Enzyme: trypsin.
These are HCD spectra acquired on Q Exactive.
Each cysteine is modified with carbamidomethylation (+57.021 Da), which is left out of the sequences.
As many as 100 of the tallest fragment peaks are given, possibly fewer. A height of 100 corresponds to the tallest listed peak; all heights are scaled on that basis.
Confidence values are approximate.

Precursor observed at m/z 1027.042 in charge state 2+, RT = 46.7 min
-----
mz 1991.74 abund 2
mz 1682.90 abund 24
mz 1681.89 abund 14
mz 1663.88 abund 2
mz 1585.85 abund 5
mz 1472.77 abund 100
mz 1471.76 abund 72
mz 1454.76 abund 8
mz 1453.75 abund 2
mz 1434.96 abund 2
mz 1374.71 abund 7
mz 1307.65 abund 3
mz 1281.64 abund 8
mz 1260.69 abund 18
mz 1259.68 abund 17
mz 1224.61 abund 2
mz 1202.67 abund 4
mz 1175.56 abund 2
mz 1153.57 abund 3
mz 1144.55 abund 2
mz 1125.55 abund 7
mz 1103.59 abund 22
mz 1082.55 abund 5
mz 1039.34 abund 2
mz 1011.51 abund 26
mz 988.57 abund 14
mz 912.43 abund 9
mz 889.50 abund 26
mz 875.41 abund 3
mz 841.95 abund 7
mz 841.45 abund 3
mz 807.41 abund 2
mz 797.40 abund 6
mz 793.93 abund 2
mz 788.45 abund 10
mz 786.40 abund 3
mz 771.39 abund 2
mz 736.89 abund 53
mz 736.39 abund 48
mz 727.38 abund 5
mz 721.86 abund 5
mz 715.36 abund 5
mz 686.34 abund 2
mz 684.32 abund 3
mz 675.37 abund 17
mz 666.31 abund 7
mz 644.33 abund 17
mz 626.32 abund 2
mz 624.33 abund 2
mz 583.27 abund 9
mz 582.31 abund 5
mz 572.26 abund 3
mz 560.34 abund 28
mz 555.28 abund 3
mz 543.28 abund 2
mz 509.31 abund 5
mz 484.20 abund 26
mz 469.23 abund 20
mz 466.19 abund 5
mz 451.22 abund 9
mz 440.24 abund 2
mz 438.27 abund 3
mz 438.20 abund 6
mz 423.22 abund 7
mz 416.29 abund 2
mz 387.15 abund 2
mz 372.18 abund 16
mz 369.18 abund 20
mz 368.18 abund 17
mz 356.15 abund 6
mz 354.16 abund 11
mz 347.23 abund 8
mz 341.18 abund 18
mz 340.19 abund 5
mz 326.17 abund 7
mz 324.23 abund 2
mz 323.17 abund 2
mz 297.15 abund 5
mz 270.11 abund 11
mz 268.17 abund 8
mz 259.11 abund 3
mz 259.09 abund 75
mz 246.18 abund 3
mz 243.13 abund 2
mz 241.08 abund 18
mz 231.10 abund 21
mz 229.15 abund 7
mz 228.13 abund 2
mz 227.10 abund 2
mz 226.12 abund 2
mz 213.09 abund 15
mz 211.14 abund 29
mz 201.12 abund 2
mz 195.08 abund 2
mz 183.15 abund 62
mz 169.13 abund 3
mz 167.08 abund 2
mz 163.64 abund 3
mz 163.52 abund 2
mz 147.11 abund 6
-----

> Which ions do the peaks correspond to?
147.11 -> y1, 183.15 -> internal IP-CO, 201.12 -> internal VT, 211.14 -> internal IP, 213.09 -> internal PD, 229.15 -> y2-NH3, 231.10 -> a2, 241.08 -> b2-H2O, 243.13 -> internal EI, 246.18 -> y2, 259.09 -> b2, 270.11 -> internal PDG, 324.23 -> internal IPI, 326.17 -> internal IPD, 340.19 -> internal EIP, 347.23 -> y3, 354.16 -> b3-H2O, 369.18 -> internal PDGV, 372.18 -> b3, 387.15 -> internal DGVD, 423.22 -> internal PIPD, 451.22 -> b4-H2O, 469.23 -> b4, 484.20 -> internal PDGVD, 560.34 -> y6, 582.31 -> b5, 583.27 -> internal PDGVDV, 675.37 -> y7, 727.38 -> y15-H2O^2+, 736.39 -> y15^2+, 736.89 -> y15^2+ isotope, 788.45 -> y8, 841.45 -> y17^2+, 889.50 -> y9, 988.57 -> y10, 1103.59 -> y11, 1259.68 -> y13, 1260.69 -> y13 isotope, 1374.71 -> y14, 1453.75 -> y15-H2O, 1471.76 -> y15, 1472.77 -> y15 isotope, 1663.88 -> y17-H2O, 1681.89 -> y17, 1682.90 -> y17 isotope

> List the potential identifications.
EEIPIPDGVDVTIDGGVTVK
Match confidence: almost certain, 99%

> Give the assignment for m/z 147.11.
m/z 147.11, ion y1, the last residue (K), charge 1+.

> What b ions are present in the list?
b2, b3, b4 and b5.